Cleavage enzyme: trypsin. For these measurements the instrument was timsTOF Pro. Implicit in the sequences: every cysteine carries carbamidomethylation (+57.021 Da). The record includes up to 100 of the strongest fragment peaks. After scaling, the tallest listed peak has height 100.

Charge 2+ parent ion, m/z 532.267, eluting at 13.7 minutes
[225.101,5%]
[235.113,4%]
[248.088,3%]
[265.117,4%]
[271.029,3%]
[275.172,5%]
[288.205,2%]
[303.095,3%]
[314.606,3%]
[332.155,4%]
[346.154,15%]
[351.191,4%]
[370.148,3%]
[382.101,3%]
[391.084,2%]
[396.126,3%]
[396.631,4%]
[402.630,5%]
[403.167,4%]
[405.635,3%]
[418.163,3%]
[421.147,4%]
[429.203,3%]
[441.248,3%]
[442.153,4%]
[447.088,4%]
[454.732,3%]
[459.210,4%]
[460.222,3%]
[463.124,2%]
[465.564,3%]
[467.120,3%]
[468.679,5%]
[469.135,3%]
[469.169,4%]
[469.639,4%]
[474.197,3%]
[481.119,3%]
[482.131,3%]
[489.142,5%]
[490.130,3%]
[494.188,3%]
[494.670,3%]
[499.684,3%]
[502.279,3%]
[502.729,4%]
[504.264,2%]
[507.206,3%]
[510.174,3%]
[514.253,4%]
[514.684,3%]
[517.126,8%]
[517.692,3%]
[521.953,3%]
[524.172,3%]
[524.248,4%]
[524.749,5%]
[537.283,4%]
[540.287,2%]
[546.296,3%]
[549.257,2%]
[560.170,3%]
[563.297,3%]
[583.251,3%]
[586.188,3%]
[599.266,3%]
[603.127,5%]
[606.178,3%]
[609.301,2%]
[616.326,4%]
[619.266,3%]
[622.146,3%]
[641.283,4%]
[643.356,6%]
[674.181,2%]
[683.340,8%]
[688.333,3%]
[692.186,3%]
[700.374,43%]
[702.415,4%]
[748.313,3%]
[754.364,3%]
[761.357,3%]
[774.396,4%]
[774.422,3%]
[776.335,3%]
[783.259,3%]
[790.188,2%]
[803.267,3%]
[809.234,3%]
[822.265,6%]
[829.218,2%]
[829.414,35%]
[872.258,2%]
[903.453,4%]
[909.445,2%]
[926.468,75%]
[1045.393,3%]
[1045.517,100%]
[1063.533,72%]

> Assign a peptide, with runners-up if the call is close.
#1 HPEGPGSNIR 0.99

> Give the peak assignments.
288.205 = y2; 346.154 = b3-H2O; 403.167 = b4-H2O; 454.732 = y9-H2O²⁺; 546.296 = y5; 643.356 = y6; 683.340 = y7-NH3; 700.374 = y7; 776.335 = b8; 829.414 = y8; 909.445 = y9-NH3; 926.468 = y9; 1063.533 = precursor

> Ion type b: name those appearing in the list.
b8.

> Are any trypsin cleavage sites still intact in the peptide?
Count: 0.

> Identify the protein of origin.
Formylglycine-generating sulfatase (CCNA_01231, A0A0H3C7M5), residues 146 to 155.

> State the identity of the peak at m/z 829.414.
The peak at m/z 829.414 is the ion y8, which here means the last 8 residues (EGPGSNIR), charge 1+.